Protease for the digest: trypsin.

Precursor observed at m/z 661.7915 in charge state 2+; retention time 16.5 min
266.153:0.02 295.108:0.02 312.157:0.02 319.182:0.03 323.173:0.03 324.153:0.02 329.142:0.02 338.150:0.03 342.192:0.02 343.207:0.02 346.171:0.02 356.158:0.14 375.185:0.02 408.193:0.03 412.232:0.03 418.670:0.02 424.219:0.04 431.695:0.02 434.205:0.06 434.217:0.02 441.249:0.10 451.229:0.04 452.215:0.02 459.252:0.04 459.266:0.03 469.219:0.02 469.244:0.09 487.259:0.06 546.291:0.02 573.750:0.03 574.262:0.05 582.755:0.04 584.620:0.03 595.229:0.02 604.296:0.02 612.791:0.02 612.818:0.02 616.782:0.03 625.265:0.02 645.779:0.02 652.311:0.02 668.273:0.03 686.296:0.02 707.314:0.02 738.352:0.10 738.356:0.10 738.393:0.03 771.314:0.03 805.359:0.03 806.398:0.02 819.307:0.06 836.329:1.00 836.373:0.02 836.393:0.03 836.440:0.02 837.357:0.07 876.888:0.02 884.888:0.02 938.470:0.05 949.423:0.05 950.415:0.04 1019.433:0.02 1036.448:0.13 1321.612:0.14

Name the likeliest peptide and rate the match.
GTQSIPNDS(+79.97)PAR (almost certain)

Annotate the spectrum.
y3	343.21
b4-H2O	356.16
y4-H3PO4	412.23
y7++	418.67
b5-H2O	469.24
b5	487.26
y10-H2O++	573.75
y10++	582.76
parent-H3PO4++	612.79
y7-H3PO4	738.35
y7-NH3	819.31
y7	836.33
y9-H3PO4	938.47
y8	949.42
y9-NH3	1019.43
y9	1036.45